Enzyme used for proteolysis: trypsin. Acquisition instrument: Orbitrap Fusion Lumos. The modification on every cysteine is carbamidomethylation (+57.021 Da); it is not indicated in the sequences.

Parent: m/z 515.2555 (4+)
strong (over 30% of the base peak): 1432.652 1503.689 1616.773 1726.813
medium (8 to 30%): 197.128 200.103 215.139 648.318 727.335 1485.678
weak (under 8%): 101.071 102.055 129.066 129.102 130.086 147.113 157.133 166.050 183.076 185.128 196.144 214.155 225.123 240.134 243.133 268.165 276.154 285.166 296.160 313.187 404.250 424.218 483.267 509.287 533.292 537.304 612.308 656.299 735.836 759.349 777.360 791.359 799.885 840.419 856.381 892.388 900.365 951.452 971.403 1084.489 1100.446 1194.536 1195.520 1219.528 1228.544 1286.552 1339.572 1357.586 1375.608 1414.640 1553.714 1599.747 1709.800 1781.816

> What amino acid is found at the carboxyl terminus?
K, that is, lysine.

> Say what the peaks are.
147.113 = y1 +K | 276.154 = y2 +E | 404.250 = y3 +K | 533.292 = y4 +E | 648.318 = y5 +D | 777.360 = y6 +E | 892.388 = y7 +D | 1219.528 = y10 +PTE | 1432.652 = y12 +GR | 1503.689 = y13 +A | 1616.773 = y14 +I | 243.133 = b2 +EL | 129.102 = y1-H2O | 130.086 = y1-NH3 | 759.349 = y6-H2O | 1414.640 = y12-H2O | 1485.678 = y13-H2O | 1599.747 = y14-NH3 | 799.885 = y14-H2O^2+ | 1726.813 = y15-H2O | 225.123 = b2-H2O | 296.160 = b3-H2O | 424.218 = b4-H2O | 537.304 = b5-H2O | 102.055 = a1 | 215.139 = a2 | 129.066 = int AG | 157.133 = int LA-CO | 185.128 = int LA | 200.103 = int AQ | 285.166 = int AGR | 313.187 = int LAQ | 101.071 = Imm-Q

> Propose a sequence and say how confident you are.
ELAQIAGRPTEDEDEKEK
ID confidence: 99%
Other candidates: n/a

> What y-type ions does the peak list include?
y1, y2, y3, y4, y5, y6, y7, y10, y12, y13 and y14.

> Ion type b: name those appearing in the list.
b2.

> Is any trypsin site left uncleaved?
1 left uncut: after K16.

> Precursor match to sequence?
Using the theoretical m/z of 515.2551, one obtains an error of +0.8 ppm.